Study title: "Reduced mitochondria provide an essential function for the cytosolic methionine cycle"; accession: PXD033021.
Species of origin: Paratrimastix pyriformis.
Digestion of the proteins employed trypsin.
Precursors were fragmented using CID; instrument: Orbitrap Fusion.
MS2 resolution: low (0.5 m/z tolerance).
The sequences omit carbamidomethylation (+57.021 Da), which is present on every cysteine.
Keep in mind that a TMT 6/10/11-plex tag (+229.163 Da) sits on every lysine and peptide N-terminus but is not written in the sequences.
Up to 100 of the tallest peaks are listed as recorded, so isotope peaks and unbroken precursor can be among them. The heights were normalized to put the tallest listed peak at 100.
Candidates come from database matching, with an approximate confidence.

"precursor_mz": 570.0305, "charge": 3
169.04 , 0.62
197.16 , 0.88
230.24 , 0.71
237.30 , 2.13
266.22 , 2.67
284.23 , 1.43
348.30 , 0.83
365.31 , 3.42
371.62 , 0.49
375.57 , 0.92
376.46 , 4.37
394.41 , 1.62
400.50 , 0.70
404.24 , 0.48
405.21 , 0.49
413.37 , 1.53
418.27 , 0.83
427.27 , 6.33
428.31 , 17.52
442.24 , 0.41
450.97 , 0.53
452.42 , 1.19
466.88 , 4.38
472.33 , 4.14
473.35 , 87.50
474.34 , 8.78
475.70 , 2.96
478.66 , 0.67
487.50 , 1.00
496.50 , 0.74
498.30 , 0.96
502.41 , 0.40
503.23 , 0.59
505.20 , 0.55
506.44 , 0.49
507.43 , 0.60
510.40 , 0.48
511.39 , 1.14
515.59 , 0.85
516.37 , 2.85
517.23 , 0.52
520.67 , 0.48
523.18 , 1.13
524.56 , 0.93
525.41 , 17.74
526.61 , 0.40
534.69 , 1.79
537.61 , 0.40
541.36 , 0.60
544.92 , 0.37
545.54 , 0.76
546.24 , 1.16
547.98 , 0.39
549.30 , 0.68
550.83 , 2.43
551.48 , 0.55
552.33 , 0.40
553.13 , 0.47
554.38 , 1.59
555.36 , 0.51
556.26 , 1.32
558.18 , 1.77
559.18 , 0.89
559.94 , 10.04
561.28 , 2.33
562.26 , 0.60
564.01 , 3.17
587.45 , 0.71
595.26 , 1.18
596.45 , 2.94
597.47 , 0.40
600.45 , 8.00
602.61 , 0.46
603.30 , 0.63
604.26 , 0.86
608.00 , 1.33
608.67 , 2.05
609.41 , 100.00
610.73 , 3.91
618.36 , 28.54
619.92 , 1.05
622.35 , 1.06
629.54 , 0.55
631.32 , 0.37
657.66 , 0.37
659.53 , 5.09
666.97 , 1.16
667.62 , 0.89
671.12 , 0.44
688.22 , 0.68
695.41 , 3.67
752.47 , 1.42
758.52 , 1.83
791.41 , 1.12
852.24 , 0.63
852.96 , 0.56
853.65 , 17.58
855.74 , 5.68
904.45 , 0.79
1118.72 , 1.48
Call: GLPVVGTPVSVPK (confident)
PTMs: only the fixed ones
Formula: C74[13C]8H140N16[15N]2O20
Calculated mass: 1707.0700 Da
Precursor mass error: -0.2 ppm
Explained intensity: 78%
Bond coverage: 6 of 12
Protein: Carbohydrate kinase PfkB domain-containing protein (PAPYR_10544, A0ABQ8UBI0)
Protein positions: 248-260
Protein's organism: Paratrimastix pyriformis
Fragment ions: 237.30 is y2++, 376.46 is y1+, 427.27 is b7++, 428.31 is y6++, 466.88 is b8-H2O++, 473.35 is y2+, 474.34 is y2+ 13C, 516.37 is b9-H2O++, 525.41 is b9++, 559.94 is b10-H2O++, 596.45 is b4+, 597.47 is b4+ 13C, 609.41 is b11-H2O++, 618.36 is b11++, 659.53 is y4+, 695.41 is b5+, 853.65 is b7+, 855.74 is y6+